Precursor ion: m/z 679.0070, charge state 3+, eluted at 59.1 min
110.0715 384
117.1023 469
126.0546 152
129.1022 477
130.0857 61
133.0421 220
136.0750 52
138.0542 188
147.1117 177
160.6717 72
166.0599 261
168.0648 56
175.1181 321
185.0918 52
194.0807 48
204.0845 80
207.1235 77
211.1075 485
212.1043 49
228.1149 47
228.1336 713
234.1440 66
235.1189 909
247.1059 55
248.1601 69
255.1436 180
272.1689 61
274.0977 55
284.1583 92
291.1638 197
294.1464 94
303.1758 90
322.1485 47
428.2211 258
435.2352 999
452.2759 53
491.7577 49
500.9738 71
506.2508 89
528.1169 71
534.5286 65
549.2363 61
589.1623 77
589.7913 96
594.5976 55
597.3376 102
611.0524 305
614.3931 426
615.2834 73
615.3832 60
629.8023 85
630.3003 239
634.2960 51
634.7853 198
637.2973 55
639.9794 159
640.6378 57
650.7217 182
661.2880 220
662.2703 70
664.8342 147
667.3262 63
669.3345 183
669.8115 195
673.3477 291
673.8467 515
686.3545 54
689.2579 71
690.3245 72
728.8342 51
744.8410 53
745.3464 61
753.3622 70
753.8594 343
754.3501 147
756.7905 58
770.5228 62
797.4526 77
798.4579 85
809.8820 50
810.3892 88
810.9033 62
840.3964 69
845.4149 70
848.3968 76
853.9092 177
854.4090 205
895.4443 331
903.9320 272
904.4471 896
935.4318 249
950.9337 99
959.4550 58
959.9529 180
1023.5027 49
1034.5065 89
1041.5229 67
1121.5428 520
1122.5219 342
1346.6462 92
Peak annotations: 147.1117 [y1] | 234.1440 [y2] | 291.1638 [y3] | 428.2211 [y4] | 797.4526 [y7] | 1041.5229 [y9] | 589.7913 [y10^2+] | 1346.6462 [y12] | 673.8467 [y12^2+] | 753.8594 [y13^2+] | 810.3892 [y14^2+] | 853.9092 [y15^2+] | 904.4471 [y16^2+] | 228.1336 [b2] | 129.1022 [y1-H2O] | 130.0857 [y1-NH3] | 1023.5027 [y9-H2O] | 664.8342 [y12-H2O^2+] | 744.8410 [y13-H2O^2+] | 745.3464 [y13-NH3^2+] | 845.4149 [y15-NH3^2+] | 895.4443 [y16-H2O^2+] | 959.4550 [y17-H2O^2+] | 959.9529 [y17-NH3^2+] | 211.1075 [b2-NH3] | 840.3964 [b8-NH3] | 110.0715 [immonium H] | 133.0421 [immonium C(cam)] | 854.4090 [y15^2+ isotope]
Proposed sequence: VQTSLC(cam)PAHQ(deam)DKLQHGSK (good); or VQTSLC(cam)PAHQDKLQ(deam)HGSK (speculative)
These differ only in where the modification sits.
PTMs: carbamidomethylation on C6 and deamidation on Q10 | Formula: C85H139N27O29S | Theoretical neutral mass: 2033.9953 Da | Intensity explained: 38% | Backbone bonds with an ion: 12 of 17 | Protein's organism: Homo sapiens | Neutral mass: 2033.999 Da | Order not shown by the fragments: V1-Q2, P7-A8, Q10-D11, K12-Q14

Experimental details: Taxonomy: Homo sapiens. The sample: material: ejaculated spermatozoa. Digestion: trypsin. The data were collected using HCD fragmentation.